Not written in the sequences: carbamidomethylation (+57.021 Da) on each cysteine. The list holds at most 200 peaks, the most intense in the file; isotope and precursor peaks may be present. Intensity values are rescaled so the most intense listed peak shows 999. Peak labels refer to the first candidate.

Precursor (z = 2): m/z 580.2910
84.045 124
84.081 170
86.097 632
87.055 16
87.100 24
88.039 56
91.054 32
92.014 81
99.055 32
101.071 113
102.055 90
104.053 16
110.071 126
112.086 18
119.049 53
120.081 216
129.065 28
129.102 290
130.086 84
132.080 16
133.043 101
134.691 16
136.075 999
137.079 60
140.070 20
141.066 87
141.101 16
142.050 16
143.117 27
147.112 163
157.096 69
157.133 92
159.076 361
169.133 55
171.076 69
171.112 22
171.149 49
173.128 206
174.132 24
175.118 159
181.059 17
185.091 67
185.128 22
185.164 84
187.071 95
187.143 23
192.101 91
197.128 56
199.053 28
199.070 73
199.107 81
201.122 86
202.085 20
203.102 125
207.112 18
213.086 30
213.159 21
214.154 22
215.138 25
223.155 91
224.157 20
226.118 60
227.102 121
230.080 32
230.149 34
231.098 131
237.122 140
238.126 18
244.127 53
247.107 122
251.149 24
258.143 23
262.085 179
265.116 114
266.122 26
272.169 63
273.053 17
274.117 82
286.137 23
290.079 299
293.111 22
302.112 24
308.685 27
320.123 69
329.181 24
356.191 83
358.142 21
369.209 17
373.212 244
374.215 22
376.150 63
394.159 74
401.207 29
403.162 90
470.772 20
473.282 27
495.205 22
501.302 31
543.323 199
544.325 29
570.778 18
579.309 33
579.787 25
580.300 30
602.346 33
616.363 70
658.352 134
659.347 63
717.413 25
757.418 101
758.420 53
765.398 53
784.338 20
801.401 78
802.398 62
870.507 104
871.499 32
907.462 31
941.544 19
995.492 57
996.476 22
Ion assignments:
175.118,y1 +R
373.212,y3 +PT
543.323,y5 +GI
272.169,y5²⁺
658.352,y6 +D
757.418,y7 +V
870.507,y8 +L
290.079,b2 +CE
403.162,b3 +L
356.191,y3-NH3
133.043,a1
262.085,a2
286.137,DGI internal
369.209,GIPT internal
84.045,imm E-H2O
86.097,imm L/I
88.039,imm D
102.055,imm E
112.086,imm R-NH3
87.100,imm L/I iso1
374.215,y3 iso1
544.325,y5 iso1
758.420,y7 iso1
Suggested sequence: CELVDGIPTR
Posterior probability: 99%
Formula: C48H82N14O17S
Calculated monoisotopic mass: 1158.5703 Da
Precursor mass error: -2.5 ppm
Intensity explained: 29%
Cleavages seen: 6 of 9
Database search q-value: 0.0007
Protein match: Uncharacterized protein (PANT1444_LOCUS16250, A0A7S0F396)

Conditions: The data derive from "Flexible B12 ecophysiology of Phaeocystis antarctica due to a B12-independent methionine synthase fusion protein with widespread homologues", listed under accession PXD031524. The sample is from Phaeocystis antarctica. For digestion, trypsin was used. The instrument used was Q Exactive.